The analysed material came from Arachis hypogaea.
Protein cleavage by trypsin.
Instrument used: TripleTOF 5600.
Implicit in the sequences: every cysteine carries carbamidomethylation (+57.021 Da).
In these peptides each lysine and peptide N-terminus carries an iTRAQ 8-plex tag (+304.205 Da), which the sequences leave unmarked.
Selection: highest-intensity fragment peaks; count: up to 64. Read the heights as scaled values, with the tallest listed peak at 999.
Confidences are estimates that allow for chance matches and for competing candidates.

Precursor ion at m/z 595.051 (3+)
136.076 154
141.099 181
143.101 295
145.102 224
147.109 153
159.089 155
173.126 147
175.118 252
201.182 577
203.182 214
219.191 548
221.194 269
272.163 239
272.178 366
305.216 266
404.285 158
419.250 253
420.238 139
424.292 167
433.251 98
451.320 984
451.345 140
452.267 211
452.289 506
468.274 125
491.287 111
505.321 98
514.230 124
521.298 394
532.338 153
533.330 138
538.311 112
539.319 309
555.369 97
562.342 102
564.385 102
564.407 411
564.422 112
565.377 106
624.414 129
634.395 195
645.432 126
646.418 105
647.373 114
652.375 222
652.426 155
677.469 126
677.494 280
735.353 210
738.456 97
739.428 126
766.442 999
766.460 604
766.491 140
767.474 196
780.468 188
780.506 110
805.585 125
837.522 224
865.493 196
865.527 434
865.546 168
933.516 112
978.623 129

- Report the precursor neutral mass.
  1782.131 Da, the result of (m/z minus 1.00728) times 3.

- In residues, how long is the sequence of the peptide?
  Residue count: 10.

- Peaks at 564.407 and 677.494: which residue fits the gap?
  The gap equals 113.087 and corresponds to leucine or isoleucine (L/I), which has a residue mass of 113.084.

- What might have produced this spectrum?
  1. FSINVLQLLK (very high, 99%)

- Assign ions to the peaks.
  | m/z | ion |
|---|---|
| 451.320 | y1 |
| 564.407 | y2 |
| 677.494 | y3 |
| 452.289 | b1 |
| 539.319 | b2 |
| 766.442 | b4 |
| 865.527 | b5 |
| 521.298 | b2-H2O |
| 634.395 | b3-H2O |
| 424.292 | a1 |
| 624.414 | a3 |
| 837.522 | a5 |
| 305.216 | whole tag |

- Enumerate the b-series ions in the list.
  b1, b2, b4 and b5.

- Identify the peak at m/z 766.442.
  m/z 766.442 is identified as b4, representing the first 4 residues (FSIN), charge 1+.